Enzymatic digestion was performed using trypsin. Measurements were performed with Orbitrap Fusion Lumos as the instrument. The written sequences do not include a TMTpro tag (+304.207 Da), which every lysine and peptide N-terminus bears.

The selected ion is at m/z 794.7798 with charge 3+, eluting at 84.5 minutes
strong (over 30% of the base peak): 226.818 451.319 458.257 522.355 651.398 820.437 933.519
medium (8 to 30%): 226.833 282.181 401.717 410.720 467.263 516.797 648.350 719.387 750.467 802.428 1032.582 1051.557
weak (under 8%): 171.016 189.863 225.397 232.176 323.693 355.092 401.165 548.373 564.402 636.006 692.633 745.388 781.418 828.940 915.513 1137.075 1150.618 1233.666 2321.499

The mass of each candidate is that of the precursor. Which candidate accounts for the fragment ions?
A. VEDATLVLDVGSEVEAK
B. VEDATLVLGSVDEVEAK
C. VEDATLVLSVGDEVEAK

The answer is VEDATLVLSVGDEVEAK, option C. Series b and y, matched ions: 9 for A, 9 for B and 11 for C.

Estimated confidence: 0.99
Fragment annotation:
y(1): 451.319
y(2): 522.355
y(3): 651.398
y(4): 750.467
y(7): 1051.557
y(8): 1150.618
b(3): 648.350
b(4): 719.387
b(5): 820.437
b(6): 933.519
b(7): 1032.582
b(5)-H2O: 802.428
b(6)-H2O: 915.513
int(VGDE): 401.165